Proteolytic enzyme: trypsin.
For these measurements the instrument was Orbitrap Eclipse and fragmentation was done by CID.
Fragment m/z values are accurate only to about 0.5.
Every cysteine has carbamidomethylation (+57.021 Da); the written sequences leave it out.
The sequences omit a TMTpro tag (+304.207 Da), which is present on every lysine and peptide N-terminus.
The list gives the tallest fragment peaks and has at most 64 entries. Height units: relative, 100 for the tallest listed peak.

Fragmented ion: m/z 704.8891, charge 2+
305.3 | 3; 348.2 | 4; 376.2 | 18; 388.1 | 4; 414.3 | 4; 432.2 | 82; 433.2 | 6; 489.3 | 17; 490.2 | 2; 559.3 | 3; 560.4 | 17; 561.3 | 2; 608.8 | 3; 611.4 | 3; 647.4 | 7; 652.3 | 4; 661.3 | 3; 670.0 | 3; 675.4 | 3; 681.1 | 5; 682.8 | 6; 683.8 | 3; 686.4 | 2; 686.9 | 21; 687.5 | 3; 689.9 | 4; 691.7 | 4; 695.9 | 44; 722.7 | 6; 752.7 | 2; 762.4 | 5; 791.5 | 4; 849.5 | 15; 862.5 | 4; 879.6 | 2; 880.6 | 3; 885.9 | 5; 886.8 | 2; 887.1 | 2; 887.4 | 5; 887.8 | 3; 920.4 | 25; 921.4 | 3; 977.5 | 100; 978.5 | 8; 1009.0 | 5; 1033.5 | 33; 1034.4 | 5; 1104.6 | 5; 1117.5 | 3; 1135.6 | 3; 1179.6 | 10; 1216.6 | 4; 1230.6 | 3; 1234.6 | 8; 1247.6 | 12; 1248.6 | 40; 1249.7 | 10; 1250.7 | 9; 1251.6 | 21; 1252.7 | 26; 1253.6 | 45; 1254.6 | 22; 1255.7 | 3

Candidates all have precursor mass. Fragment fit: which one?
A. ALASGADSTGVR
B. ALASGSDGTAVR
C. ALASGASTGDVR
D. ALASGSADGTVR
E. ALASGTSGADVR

D. Matched ions (b and y): 12 for A, 11 for B, 11 for C, 14 for D and 10 for E.

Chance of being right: 99%
Fragment assignments: 348.2 [a1], 376.2 [b1], 414.3 [y4-H2O], 432.2 [y4], 433.2 [y4 M+1], 489.3 [b2], 490.2 [b2 M+1], 560.4 [b3], 561.3 [b3 M+1], 647.4 [b4], 686.4 [b5-H2O], 695.9 [precursor-H2O++], 762.4 [y8], 791.5 [b6], 849.5 [y9], 862.5 [b7], 920.4 [y10], 921.4 [y10 M+1], 977.5 [b8], 978.5 [b8 M+1], 1033.5 [y11], 1117.5 [b10-H2O], 1135.6 [b10], 1216.6 [b11-H2O], 1234.6 [b11]